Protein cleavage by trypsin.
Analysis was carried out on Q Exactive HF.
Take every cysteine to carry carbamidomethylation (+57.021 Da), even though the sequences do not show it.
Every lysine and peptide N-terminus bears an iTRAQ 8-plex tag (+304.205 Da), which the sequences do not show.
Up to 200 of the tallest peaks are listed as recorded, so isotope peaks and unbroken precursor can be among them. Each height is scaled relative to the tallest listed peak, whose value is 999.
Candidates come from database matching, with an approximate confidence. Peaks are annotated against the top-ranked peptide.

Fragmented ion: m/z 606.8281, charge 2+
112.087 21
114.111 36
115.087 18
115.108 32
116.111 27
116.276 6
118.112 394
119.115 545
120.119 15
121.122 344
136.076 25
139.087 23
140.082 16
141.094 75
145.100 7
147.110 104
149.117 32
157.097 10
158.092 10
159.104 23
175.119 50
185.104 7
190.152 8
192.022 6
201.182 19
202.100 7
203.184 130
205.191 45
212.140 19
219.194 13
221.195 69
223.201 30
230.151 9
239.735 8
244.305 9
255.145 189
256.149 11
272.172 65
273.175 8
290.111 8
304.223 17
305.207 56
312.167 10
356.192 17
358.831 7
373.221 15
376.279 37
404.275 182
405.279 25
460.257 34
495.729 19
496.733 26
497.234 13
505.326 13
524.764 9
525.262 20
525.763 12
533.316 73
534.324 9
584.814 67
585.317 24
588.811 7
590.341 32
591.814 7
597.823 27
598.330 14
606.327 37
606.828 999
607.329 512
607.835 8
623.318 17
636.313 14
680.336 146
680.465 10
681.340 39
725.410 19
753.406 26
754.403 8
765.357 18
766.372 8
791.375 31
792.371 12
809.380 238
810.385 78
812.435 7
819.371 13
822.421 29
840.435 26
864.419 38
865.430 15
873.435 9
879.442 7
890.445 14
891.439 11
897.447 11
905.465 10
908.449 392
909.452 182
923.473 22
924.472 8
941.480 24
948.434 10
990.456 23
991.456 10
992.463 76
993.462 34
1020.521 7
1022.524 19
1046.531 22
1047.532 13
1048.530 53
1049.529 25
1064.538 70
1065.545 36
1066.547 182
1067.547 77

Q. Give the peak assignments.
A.
* 606.828 = precursor^2+
* 119.115 = reporter
* 607.329 = precursor^2+ 13C
* 118.112 = reporter
* 121.122 = reporter
* 809.380 = y7
* 255.145 = y2-NH3
* 404.275 = b1
* 680.336 = y6
* 810.385 = y7 13C
* 533.316 = b2
* 272.172 = y2
* 175.119 = y1
* 681.340 = y6 13C
* 376.279 = a1
* 114.111 = reporter
* 460.257 = y4
* 590.341 = b3
* 115.108 = reporter
* 791.375 = y7-H2O
* 822.421 = b5-H2O
* 597.823 = precursor-H2O^2+
* 116.111 = reporter
* 840.435 = b5
* 753.406 = b4
* 136.076 = imm. Y
* 405.279 = b1 13C
* 941.480 = b6
* 923.473 = b6-H2O
* 112.087 = imm. R-NH3
* 725.410 = a4
* 356.192 = y3-NH3
* 623.318 = y5
* 373.221 = y3
* 120.119 = reporter
* 598.330 = precursor-H2O^2+ 13C
* 505.326 = a2
* 792.371 = y7-H2O 13C
* 256.149 = y2-NH3 13C
* 158.092 = y1-NH3
* 312.167 = y5^2+
* 534.324 = b2 13C
* 924.472 = b6-H2O 13C
* 273.175 = y2 13C
* 754.403 = b4 13C
* 607.835 = precursor^2+ 13C2
* 1020.521 = b7-H2O

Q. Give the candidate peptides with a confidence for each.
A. VEGYSTPR - 0.99